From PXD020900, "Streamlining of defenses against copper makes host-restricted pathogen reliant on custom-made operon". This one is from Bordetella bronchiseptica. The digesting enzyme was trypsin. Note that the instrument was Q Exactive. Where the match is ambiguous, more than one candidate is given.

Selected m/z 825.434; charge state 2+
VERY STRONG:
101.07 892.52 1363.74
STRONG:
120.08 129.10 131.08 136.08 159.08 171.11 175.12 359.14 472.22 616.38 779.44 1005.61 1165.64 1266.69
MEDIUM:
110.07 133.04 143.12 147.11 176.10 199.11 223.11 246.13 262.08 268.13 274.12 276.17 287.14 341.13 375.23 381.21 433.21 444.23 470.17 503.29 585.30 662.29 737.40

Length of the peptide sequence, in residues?
Peptide length = 14 residues.

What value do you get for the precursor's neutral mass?
1648.853 Da [(m/z − 1.00728) × 2].

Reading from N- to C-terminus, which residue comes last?
R, that is, arginine.

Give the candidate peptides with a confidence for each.
SAQPTC[Carbamidomethyl]IIYLQVTR
Match confidence: high
Alternatives: nothing close

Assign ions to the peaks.
101.07 is Q immonium; 1363.74 is y11; 892.52 is y7; 779.44 is y6; 159.08 is b2; 131.08 is a2; 1165.64 is y9; 1005.61 is y8; 175.12 is y1; 616.38 is y5; 171.11 is int. PT-CO; 359.14 is int. PTC[Carbamidomethyl]; 472.22 is int. PTC[Carbamidomethyl]I; 1266.69 is y10; 136.08 is Y immonium; 287.14 is b3; 503.29 is y4; 341.13 is int. PTC[Carbamidomethyl]-H2O; 375.23 is y3; 199.11 is int. PT; 737.40 is y12-H2O^2+; 276.17 is y2; 246.13 is int. C[Carbamidomethyl]I-CO; 585.30 is int. PTC[Carbamidomethyl]II; 262.08 is int. TC[Carbamidomethyl]; 133.04 is C(cam) immonium; 274.12 is int. C[Carbamidomethyl]I